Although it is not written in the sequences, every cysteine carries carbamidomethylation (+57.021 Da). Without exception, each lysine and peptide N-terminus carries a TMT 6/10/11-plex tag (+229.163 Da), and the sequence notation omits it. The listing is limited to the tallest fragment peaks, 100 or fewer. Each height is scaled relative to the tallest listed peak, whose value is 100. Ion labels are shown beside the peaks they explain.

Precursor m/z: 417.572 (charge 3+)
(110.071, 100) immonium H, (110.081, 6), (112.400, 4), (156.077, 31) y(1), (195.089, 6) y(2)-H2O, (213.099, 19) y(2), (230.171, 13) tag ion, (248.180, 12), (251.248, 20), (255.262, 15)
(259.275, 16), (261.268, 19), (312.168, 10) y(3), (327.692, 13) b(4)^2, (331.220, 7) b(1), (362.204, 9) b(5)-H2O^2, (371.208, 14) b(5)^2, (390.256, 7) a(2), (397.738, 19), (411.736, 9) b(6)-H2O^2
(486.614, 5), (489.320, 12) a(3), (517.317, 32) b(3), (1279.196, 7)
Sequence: TSVHSVVVGH
Assignment confidence: 0.99
Could also be: none found
Elemental formula: C52[13C]4H92N15[15N]O16; Theoretical neutral mass: 1249.6982 Da; Bonds covered: 7 of 9; Protein: Basement membrane-specific heparan sulfate proteoglycan core protein (Hspg2, Q05793); Location: 2816-2825; Species: Mus musculus; Stretches of unproven order: S2-V3

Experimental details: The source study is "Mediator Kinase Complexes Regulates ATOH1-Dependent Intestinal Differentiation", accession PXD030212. The sample is from Mus musculus. Recorded for this sample: material: small intestinal organoids. enzyme=trypsin. Spectra from Orbitrap Exploris 480.